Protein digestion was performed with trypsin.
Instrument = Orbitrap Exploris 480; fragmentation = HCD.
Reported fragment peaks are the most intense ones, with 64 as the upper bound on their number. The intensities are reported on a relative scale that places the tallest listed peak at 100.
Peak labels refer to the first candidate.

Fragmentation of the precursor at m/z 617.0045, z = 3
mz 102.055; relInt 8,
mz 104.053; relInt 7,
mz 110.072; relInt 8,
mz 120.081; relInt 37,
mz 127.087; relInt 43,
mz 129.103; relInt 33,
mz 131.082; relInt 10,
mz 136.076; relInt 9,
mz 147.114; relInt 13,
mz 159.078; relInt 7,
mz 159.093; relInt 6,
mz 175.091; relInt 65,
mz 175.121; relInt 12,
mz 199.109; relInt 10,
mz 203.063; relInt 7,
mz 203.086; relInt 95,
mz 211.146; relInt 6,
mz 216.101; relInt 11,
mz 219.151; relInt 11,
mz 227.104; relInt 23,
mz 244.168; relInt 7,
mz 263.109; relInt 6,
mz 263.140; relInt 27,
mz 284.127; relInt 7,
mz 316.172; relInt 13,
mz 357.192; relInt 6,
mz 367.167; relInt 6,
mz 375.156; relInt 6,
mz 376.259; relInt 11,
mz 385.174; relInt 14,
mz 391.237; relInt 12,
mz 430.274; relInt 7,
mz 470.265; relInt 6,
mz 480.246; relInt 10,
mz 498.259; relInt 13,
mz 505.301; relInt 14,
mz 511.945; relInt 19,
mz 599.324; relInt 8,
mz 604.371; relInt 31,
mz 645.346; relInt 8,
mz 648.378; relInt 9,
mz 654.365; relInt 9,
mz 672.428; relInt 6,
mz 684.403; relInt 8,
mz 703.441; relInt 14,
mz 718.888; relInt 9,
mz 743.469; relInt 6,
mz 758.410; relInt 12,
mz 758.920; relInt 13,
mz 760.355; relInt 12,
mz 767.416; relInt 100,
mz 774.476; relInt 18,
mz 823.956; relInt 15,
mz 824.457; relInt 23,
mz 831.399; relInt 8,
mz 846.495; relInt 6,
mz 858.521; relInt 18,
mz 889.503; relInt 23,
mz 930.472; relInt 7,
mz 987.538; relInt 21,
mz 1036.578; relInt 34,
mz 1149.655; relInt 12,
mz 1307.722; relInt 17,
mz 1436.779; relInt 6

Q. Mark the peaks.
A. 147.114 -> y1 +K, 376.259 -> y3 +TK, 505.301 -> y4 +E, 604.371 -> y5 +V, 703.441 -> y6 +V, 774.476 -> y7 +A, 889.503 -> y8 +D, 1036.578 -> y9 +F, 1149.655 -> y10 +L, 1307.722 -> y12 +GT, 654.365 -> y12(2+), 1436.779 -> y13 +E, 718.888 -> y13(2+), 767.416 -> y14(2+) +P, 511.945 -> y14(3+), 823.956 -> y15(2+) +L, 203.086 -> b2 +AM, 316.172 -> b3 +L, 129.103 -> y1-18, 758.410 -> y14-18(2+), 175.091 -> a2, 131.082 -> int GT-28, 159.078 -> int GT, 199.109 -> int PE-28, 211.146 -> int LP, 227.104 -> int PE, 284.127 -> int PEG, 385.174 -> int PEGT, 498.259 -> int PEGTL, 102.055 -> imm E, 104.053 -> imm M, 120.081 -> imm F, 824.457 -> y15(2+)+i

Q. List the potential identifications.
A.
1. AMLPEGTLFDAVVETKK - very high, 99%